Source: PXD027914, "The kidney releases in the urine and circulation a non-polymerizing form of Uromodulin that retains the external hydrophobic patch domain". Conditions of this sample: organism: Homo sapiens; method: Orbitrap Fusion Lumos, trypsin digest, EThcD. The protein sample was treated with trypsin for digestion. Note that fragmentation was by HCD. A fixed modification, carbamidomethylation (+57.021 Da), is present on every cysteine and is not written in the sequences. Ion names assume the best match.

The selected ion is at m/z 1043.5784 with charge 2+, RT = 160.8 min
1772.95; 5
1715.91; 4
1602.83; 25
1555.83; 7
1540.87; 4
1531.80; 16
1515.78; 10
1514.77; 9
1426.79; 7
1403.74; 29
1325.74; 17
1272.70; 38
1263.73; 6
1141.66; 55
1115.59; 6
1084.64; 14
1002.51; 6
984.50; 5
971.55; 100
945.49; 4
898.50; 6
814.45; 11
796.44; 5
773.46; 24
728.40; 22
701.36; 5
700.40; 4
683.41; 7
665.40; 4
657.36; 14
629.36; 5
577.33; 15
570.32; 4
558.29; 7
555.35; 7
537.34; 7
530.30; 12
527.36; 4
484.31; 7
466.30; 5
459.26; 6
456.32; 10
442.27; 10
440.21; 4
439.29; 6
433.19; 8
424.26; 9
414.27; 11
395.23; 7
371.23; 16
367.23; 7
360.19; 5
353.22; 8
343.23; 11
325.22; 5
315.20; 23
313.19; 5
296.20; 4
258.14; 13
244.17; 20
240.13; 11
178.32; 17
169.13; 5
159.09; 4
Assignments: y2 244.17 | y3 315.20 | y4 414.27 | y5 577.33 | y7 773.46 | y9 971.55 | y10 1084.64 | y11 1141.66 | y12 1272.70 | y13 1403.74 | y14 1531.80 | y15 1602.83 | y16 1715.91 | b3 258.14 | b4 371.23 | b5 484.31 | b6 555.35 | b7 683.41 | b8 814.45 | b9 945.49 | b10 1002.51 | b11 1115.59 | y14-NH3 1514.77 | b3-H2O 240.13 | b4-H2O 353.22 | b5-H2O 466.30 | b6-H2O 537.34 | b7-H2O 665.40 | b8-H2O 796.44 | b10-H2O 984.50 | a4 343.23 | a5 456.32 | a6 527.36 | int LAQ 313.19 | int PVY 360.19 | int PTPV 395.23 | int MMGL 433.19 | int PVYV 459.26 | int PVYVA 530.30 | int PTPVY 558.29 | int PTPVYV 657.36 | y14-NH3 iso1 1515.78
Possible identities:
1. LGSLLAQMMGLPTPVYVAPK: high, 99%
PTMs: none | Monoisotopic mass: 2085.1366 Da | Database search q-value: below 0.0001 | Precursor neutral mass: 2085.142 Da